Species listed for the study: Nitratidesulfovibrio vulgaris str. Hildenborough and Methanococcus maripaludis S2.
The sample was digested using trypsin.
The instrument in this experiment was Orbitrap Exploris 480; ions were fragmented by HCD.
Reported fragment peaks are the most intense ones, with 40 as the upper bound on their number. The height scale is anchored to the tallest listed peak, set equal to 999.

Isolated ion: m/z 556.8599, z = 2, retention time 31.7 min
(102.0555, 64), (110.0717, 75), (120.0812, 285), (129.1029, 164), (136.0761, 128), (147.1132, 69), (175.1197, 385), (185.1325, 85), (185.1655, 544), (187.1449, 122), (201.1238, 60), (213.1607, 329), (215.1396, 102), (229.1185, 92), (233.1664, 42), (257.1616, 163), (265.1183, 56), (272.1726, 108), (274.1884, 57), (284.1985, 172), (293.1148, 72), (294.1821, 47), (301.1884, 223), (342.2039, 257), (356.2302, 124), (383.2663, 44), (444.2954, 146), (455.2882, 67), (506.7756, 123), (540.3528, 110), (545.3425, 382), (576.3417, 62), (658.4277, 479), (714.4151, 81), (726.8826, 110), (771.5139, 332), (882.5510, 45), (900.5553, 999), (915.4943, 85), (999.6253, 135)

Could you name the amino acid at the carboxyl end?
Arginine, i.e. R.

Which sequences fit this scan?
IVEIITGVIR
Reliability: confident, 98%

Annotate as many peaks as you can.
y8 900.5553, a2 185.1655, y6 658.4277, y1 175.1197, y5 545.3425, y7 771.5139, b2 213.1607, b3 342.2039, y4 444.2954, y9 999.6253, IT-CO internal 187.1449, IT internal 215.1396, VE internal 229.1185, b4 455.2882, Imm-E 102.0555, VE-CO internal 201.1238, y8-H2O 882.5510

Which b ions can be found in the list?
b2, b3 and b4.

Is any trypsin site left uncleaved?
Zero.